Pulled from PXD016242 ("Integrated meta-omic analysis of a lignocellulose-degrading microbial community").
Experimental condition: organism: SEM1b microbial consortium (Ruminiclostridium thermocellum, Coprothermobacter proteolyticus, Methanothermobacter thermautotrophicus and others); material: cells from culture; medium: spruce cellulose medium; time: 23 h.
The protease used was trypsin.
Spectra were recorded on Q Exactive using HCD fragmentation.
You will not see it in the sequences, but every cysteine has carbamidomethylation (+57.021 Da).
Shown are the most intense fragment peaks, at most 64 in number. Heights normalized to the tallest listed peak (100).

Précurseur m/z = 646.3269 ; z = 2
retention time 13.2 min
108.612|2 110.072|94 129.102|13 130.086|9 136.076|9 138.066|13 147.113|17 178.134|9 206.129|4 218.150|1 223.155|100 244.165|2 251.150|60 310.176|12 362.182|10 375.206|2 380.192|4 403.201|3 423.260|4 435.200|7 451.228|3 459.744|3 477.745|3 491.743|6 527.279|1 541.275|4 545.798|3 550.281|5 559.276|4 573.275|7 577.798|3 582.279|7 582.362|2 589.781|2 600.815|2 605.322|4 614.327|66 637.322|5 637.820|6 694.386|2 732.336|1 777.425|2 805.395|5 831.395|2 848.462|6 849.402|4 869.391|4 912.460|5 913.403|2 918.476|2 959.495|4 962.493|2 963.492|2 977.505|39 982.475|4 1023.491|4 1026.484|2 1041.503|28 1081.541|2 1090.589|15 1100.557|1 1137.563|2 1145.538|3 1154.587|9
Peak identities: 147.113 y1, 310.176 y2, 423.260 y3, 694.386 y5, 912.460 y7, 1041.503 y8, 1154.587 y9, 577.798 y9^2, 251.150 b2, 380.192 b3, 451.228 b4, 869.391 b7, 435.200 b7^2, 982.475 b8, 491.743 b8^2, 1145.538 b9, 573.275 b9^2, 129.102 y1-18, 130.086 y1-17, 777.425 y6-64, 848.462 y7-64, 977.505 y8-64, 1023.491 y8-18, 1090.589 y9-64, 1137.563 y9-17, 545.798 y9-64^2, 362.182 b3-18, 805.395 b7-64, 918.476 b8-64, 1081.541 b9-64, 223.155 a2, 614.327 precursor-64^2, 637.322 precursor-18^2, 110.072 imm H, 136.076 imm Y, 637.820 precursor-18^2 isotope
Best candidate: HIEAM[Oxidation]RDIYK
P(correct): 99%
Mods: oxidation on M5; Error: +0.1 ppm; Matched intensity: 86%; Species: Coprothermobacter proteolyticus; Precursor neutral mass: 1290.639 Da